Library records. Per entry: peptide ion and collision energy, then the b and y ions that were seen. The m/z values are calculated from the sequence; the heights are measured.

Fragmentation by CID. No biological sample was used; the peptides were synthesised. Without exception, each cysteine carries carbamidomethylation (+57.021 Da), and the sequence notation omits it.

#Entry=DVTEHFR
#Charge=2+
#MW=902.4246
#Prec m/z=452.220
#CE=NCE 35
mz	I	Ion
345.172	999	y5^2+
689.337	849	y5
394.706	330	y6^2+
459.246	270	y3
588.289	260	y4
322.187	170	y2
215.103	150	b2
582.252	90	b5
316.150	50	b3
175.119	40	y1
729.320	40	b6
445.193	10	b4
//

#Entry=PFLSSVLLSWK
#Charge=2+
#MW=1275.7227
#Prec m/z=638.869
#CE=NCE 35
mz	I	Ion
1032.609	999	y9
919.525	799	y8
245.128	420	b2
420.224	420	y3
832.493	280	y7
358.213	230	b3
533.308	190	y4
745.461	170	y6
646.392	150	y5
1179.677	120	y10
445.245	110	b4
857.513	100	b8
744.429	90	b7
333.192	70	y2
631.345	40	b6
532.277	30	b5
944.545	30	b9
416.750	20	y7^2+
1130.625	10	b10
//

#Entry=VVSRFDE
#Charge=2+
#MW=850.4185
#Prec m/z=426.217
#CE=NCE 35
mz	I	Ion
653.289	999	y5
199.144	250	b2
704.373	80	b6
752.357	50	y6
148.060	30	y1
263.087	20	y2
352.690	20	b6^2+
376.682	20	y6^2+
410.156	20	y3
442.277	20	b4
589.346	20	b5
566.257	10	y4
//

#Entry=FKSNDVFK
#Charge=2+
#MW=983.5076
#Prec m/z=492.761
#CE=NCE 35
mz	I	Ion
709.352	999	y6
276.171	190	b2
393.250	120	y3
419.227	110	y7^2+
592.273	100	b5
691.341	90	b6
838.409	90	b7
419.708	60	b7^2+
294.181	50	y2
622.320	50	y5
837.446	30	y7
147.113	20	y1
363.203	20	b3
508.277	20	y4
//

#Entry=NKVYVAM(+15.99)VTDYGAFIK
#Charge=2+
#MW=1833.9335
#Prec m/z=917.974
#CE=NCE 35
mz	I	Ion
698.387	999	y6
1231.603	743	y11
1493.734	640	y13
1137.561	487	b10
604.345	410	b5
1330.671	410	y12
342.214	384	b3
1160.566	384	y10
813.414	333	y7
788.379	307	b14^2+
505.277	282	b4
675.382	282	b6
1013.530	282	y9
1592.803	256	y14
844.921	230	b15^2+
860.953	230	y15^2+
822.418	179	b7
407.265	154	y3
535.324	154	y5
796.905	154	y14^2+
1022.534	154	b9
714.845	102	b13^2+
1300.624	102	b11
1428.683	102	b13
478.302	77	y4
747.371	77	y13^2+
1575.751	77	b14
1688.835	77	b15
457.735	51	y8^2+
507.269	51	y9^2+
569.284	51	b10^2+
580.786	51	y10^2+
616.305	51	y11^2+
679.326	51	b12^2+
1357.646	51	b12
511.771	26	b9^2+
665.839	26	y12^2+
//

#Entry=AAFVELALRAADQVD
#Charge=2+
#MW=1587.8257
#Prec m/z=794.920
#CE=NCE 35
mz	I	Ion
728.401	999	b14^2+
1113.641	420	b11
678.867	350	b13^2+
971.567	190	b9
476.199	140	y4
702.382	110	b7
774.374	110	y7
1042.604	110	b10
614.838	100	b12^2+
759.402	100	y14^2+
557.324	80	b11^2+
1071.579	80	y10
1228.668	80	b12
723.883	70	y13^2+
1356.727	70	b13
547.236	60	y5
600.815	60	y11^2+
521.806	50	b10^2+
631.345	50	b6
958.495	50	y9
387.691	40	y7^2+
518.261	40	b5
618.273	40	y6
815.466	40	b8
361.172	30	y3
486.287	30	b9^2+
887.458	30	y8
1200.622	30	y11
290.150	20	b3
536.293	20	y10^2+
650.349	20	y12^2+
1299.690	20	y12
233.113	10	y2
389.218	10	b4
444.233	10	y8^2+
//

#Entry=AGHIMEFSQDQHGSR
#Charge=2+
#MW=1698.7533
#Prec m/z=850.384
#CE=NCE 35
mz	I	Ion
786.360	999	b7
1321.559	739	y11
1061.476	589	y9
914.407	500	y8
1190.518	400	y10
584.290	390	y5
1116.478	370	b10
639.292	280	b6
827.375	200	y7
699.317	190	y6
1434.643	180	y12
510.249	170	b5
1244.536	160	b11
266.125	150	b3
379.209	150	b4
456.231	140	y4
1381.595	140	b12
717.825	120	y12^2+
1001.451	100	b9
873.392	90	b8
319.172	80	y3
814.865	70	y14^2+
1438.617	40	b13
1525.649	40	b14
661.283	30	y11^2+
763.328	30	b14^2+
262.151	10	y2
531.242	10	y9^2+
595.763	10	y10^2+
//

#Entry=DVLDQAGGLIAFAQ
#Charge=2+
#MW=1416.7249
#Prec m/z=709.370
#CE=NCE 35
mz	I	Ion
982.520	999	b10
1053.557	589	b11
869.436	525	b9
1200.626	423	b12
642.309	410	b6
1271.663	384	b13
549.303	269	y5
436.219	256	y4
571.272	256	b5
776.430	230	y8
847.467	205	y9
1090.553	166	y11
328.187	128	b3
365.182	128	y3
443.214	115	b4
699.331	102	b7
975.526	102	y10
756.352	77	b8
662.387	64	y6
218.114	38	y2
215.103	26	b2
719.409	26	y7
1302.705	13	y13
//